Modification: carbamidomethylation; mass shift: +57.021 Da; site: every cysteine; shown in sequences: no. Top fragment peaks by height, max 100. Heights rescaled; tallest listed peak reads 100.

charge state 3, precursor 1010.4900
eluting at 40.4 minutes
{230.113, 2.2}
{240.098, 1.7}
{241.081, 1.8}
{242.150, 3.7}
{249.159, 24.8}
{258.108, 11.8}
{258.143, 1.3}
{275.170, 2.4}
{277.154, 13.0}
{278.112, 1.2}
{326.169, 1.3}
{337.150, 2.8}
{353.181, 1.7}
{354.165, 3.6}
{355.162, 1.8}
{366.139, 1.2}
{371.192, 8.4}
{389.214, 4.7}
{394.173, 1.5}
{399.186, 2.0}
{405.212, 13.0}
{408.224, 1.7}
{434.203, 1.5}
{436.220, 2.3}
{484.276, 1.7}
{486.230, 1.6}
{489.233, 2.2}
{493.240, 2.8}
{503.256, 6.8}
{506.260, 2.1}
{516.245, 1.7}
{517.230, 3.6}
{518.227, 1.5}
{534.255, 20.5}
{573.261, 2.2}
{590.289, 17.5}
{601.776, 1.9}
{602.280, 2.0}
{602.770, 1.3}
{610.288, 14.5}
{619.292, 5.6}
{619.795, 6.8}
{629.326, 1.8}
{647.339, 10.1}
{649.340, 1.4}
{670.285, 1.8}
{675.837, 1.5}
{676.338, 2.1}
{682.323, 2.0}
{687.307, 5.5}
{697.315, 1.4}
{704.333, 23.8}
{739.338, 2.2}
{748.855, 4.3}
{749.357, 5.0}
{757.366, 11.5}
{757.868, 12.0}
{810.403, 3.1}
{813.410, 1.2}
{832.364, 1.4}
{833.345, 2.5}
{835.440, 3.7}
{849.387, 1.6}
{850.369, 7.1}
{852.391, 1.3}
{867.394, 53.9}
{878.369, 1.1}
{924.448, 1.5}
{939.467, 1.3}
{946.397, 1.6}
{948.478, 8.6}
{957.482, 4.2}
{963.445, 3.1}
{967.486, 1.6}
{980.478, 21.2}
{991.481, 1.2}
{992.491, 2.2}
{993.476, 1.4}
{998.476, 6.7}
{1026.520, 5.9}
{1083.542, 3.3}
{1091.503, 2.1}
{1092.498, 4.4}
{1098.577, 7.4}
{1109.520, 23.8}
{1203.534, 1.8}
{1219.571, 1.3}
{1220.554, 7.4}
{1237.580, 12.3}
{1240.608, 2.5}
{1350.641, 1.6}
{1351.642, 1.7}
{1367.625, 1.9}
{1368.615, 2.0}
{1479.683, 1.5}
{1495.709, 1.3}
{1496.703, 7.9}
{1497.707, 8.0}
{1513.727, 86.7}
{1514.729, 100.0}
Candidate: [Carbamyl]-YEASILTHDSSIRYLQEIYNSNNQK (90%)
Modified residues: carbamylation on the N-terminus
Elemental formula: C131H201N37O46
Theoretical neutral mass: 3028.4526 Da
Precursor error: -1.5 ppm
Matched intensity: 81%
Protein: Fibrinogen gamma chain (FGG, P02679)
Stretches of unproven order: Y1-R13, Q24-K25
Annotation:
275.170  y2
389.214  y3
503.256  y4
590.289  y5
704.333  y6
867.394  y7
434.203  y7^2+
980.478  y8
1109.520  y9
1237.580  y10
619.292  y10^2+
675.837  y11^2+
1513.727  y12
757.366  y12^2+
258.143  y2-NH3
486.230  y4-NH3
573.261  y5-NH3
687.307  y6-NH3
849.387  y7-H2O
850.369  y7-NH3
963.445  y8-NH3
1091.503  y9-H2O
1092.498  y9-NH3
1219.571  y10-H2O
1220.554  y10-NH3
610.288  y10-H2O^2+
1495.709  y12-H2O
1496.703  y12-NH3
748.855  y12-NH3^2+
230.113  internal QE-CO
240.098  internal QE-H2O
242.150  internal LQ
249.159  internal YL-CO
258.108  internal QE
277.154  internal YL
278.112  internal YN
353.181  internal LQE-H2O
371.192  internal LQE
405.212  internal YLQ
484.276  internal LQEI
534.255  internal YLQE
619.795  y10^2+ isotope
676.338  y11^2+ isotope
749.357  y12-NH3^2+ isotope
757.868  y12^2+ isotope
1497.707  y12-NH3 isotope
1514.729  y12 isotope

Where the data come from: This sample is of Homo sapiens origin. Sample details: material: serum antibodies; clinical group: pemphigus; extract: desmoglein affinity-purified (bound) fraction; method: LC-MS/MS, Q Exactive Plus. Proteins were cut into peptides with trypsin. MS2 fragmentation method: HCD.